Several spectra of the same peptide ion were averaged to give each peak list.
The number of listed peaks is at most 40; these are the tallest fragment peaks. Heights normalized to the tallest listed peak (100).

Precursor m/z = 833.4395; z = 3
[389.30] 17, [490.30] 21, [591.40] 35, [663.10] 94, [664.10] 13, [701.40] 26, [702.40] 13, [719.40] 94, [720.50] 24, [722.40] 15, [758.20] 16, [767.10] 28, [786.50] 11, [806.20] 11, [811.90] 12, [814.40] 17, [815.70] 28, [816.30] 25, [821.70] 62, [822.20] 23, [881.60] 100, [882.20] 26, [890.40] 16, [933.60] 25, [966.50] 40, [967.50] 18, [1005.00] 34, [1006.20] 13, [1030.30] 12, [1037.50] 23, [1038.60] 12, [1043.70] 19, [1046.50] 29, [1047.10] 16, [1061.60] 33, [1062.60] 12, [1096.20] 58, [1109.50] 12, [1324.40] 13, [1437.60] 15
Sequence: IPTQPNAPFPNFIQTIQTTVDR (good)
Modified residues: none
Formula: C113H176N30O34
Theoretical neutral mass: 2497.2965 Da
Share of listed intensity explained: 67%
Explained peaks: 389.30 (y3) | 490.30 (y4) | 591.40 (y5) | 663.10 (b12++) | 701.40 (y6-H2O) | 719.40 (y6) | 720.50 (y6 13C) | 722.40 (b7) | 767.10 (y13++) | 814.40 (y7-H2O) | 881.60 (b16-H2O++) | 890.40 (b16++) | 933.60 (y8) | 966.50 (b9) | 967.50 (b9 13C) | 1005.00 (b18++) | 1030.30 (y18++) | 1046.50 (b10-NH3 or b19-H2O++) | 1061.60 (y9) | 1062.60 (y9 13C) | 1096.20 (b20-H2O++)

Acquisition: Organism of origin: Rattus norvegicus. MS2 fragmentation method: CID. Fragment m/z values are accurate only to about 0.5.